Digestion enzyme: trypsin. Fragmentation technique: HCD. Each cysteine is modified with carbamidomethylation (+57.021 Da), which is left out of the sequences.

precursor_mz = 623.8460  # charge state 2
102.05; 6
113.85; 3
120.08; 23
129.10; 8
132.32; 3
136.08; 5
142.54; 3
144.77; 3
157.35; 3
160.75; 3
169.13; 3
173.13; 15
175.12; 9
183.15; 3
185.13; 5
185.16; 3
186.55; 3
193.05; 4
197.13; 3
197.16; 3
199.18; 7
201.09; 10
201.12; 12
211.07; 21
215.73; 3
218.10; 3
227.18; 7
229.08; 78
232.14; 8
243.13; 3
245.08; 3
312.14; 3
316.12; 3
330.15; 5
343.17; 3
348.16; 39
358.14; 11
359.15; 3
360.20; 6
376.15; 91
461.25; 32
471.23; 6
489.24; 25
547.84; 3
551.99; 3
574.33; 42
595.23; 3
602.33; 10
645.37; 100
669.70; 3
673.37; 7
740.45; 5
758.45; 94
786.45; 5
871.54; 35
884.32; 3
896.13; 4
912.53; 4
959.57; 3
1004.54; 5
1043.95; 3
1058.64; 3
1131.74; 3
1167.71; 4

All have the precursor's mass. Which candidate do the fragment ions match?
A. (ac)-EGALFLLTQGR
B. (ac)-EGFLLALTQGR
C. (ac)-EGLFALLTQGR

B ((ac)-EGFLLALTQGR).

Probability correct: 0.99
Annotation: 645.37: y6 | 758.45: y7 | 376.15: b3 | 229.08: b2 | 574.33: y5 | 348.16: a3 | 871.54: y8 | 461.25: y4 | 489.24: b4 | 120.08: imm F | 211.07: b2-H2O | 358.14: b3-H2O | 201.09: a2 | 602.33: b5 | 175.12: y1 | 232.14: y2 | 227.18: int(LL) | 673.37: b6 | 199.18: int(LL-CO) | 360.20: y3 | 471.23: b4-H2O | 102.05: imm E | 185.13: int(LA) | 786.45: b7 | 740.45: y7-H2O | 343.17: y3-NH3